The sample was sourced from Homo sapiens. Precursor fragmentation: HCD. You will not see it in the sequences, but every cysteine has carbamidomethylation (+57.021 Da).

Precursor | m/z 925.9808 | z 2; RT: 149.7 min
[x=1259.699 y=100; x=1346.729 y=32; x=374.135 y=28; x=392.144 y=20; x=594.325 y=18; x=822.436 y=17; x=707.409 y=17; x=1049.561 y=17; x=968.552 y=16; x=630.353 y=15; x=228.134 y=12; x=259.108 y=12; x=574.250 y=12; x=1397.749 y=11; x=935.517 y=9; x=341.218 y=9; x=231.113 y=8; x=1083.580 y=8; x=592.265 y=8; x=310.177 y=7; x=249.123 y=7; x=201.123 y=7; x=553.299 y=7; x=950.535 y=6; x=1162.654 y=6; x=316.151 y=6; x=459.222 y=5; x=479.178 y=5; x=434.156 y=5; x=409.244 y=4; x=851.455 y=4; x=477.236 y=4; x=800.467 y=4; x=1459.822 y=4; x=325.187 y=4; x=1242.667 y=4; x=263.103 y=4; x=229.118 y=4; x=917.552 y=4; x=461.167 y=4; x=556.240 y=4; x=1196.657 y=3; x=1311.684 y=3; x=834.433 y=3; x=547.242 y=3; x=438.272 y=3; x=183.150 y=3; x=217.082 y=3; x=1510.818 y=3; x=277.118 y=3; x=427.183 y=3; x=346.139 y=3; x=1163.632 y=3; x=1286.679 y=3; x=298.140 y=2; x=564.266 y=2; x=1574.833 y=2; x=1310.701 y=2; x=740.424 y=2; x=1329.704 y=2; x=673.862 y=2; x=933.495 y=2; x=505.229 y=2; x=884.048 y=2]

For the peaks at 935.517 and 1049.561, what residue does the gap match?
The gap equals 114.044 and corresponds to asparagine (N), which has a residue mass of 114.043.

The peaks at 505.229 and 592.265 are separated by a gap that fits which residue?
Observed 87.036, residue mass 87.032, matched to serine (S).

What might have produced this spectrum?
1. EFDLSPLNLDIGQVYK (prob. 0.99)

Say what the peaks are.
1259.699: y11; 1346.729: y12; 374.135: b3-H2O; 392.144: b3; 594.325: y5; 822.436: y7; 707.409: y6; 1049.561: y9; 630.353: y11(2+); 228.134: int LN; 259.108: b2-H2O; 574.250: b5-H2O; 935.517: y8; 341.218: int LNL; 592.265: b5; 310.177: y2; 249.123: a2; 201.123: int LS; 553.299: int PLNLD; 1162.654: y10; 316.151: int DLS; 409.244: y3; 477.236: a4; 1459.822: y13; 325.187: int PLN; 1242.667: y11-NH3; 263.103: int FD; 229.118: int DL; 438.272: int PLNL; 277.118: b2; 298.140: int DLS-H2O; 564.266: a5; 1574.833: y14; 1329.704: y12-NH3; 673.862: y12(2+); 505.229: b4